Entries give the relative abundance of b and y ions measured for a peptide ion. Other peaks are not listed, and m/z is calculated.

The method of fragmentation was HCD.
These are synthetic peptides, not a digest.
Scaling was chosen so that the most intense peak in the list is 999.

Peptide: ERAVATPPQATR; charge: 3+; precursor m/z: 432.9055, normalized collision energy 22
175.119 9 y1
276.167 10 y2
286.661 86 y5 2+
314.674 36 b6 2+
335.188 999 y6 2+
347.204 51 y3
363.201 31 b7 2+
385.711 21 y7 2+
411.727 9 b8 2+
456.257 24 b4
475.262 90 y4
511.275 5 b10 2+
527.294 146 b5
572.315 603 y5
628.341 565 b6
669.368 186 y6
770.416 6 y7

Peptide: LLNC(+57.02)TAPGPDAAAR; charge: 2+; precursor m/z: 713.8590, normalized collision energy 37
175.119 66 y1
227.175 102 b2
246.156 20 y2
317.193 19 y3
341.218 68 b3
377.696 54 y8 2+
388.230 221 y4
413.214 5 y9 2+
501.249 7 b4
503.257 8 y5
600.310 44 y6
657.331 89 y7
673.334 7 b6
754.384 999 y8
825.421 256 y9
926.469 203 y10
1086.500 110 y11
1200.543 74 y12

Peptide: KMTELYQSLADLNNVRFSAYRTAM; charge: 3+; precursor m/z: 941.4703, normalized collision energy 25
260.143 222 b2
361.190 64 b3
490.233 79 b4
551.777 58 y9 2+
603.317 323 b5
715.354 61 y12 2+
766.380 302 b6
771.896 753 y13 2+
811.398 62 b14 2+
829.409 228 y14 2+
864.928 387 y15 2+
894.439 191 b7
921.470 430 y16 2+
964.986 668 y17 2+
981.471 88 b8
1029.015 657 y18 2+
1110.547 999 y19 2+
1167.089 463 y20 2+
1231.610 106 y21 2+
1280.619 95 b11
1282.134 586 y22 2+
1347.654 273 y23 2+